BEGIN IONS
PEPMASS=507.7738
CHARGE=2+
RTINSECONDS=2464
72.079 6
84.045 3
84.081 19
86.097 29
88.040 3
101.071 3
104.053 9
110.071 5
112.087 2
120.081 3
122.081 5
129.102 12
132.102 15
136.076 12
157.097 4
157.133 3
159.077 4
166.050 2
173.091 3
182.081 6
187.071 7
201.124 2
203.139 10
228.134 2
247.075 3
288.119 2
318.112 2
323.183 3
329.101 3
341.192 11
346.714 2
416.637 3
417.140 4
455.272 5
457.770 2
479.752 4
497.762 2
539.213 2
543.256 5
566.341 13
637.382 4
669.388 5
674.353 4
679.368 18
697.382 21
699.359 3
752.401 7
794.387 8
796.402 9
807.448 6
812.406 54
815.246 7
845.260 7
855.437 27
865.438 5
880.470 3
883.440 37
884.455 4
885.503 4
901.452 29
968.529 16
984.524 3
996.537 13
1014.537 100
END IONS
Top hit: SPRPKMDAI (99%)
PTMs: none; Elemental formula: C43H75N13O13S; Theoretical neutral mass: 1013.5328 Da; Mass error: +0.2 ppm; Explained intensity: 60%; Bonds covered: 5 of 8; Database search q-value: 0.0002; Source protein: Heterochromatin protein 1-binding protein 3 (HP1BP3, Q5SSJ5); Protein's organism: Homo sapiens; Neutral mass: 1013.533 Da
Peak annotations:
Imm-K-NH3	84.08
Imm-L/I	86.10
Imm-D	88.04
Imm-M	104.05
Imm-R-NH3	112.09
y1	132.10
a2	157.10
y2	203.14
MDA internal	318.11
b3-H2O	323.18
b3	341.19
PKMDA internal	543.26
b5	566.34
a6	669.39
y6	674.35
b6-H2O	679.37
b6	697.38
b7-H2O	794.39
b7	812.41
b8-H2O	865.44
b8	883.44
parent	1014.54

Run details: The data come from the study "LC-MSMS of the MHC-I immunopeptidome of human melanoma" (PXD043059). Organism(s): Homo sapiens. Recorded for this sample: extract: MHC class I immunoprecipitated peptides. A protease was not used on the sample before the peptides were measured. Mass spectrometer: orbitrap.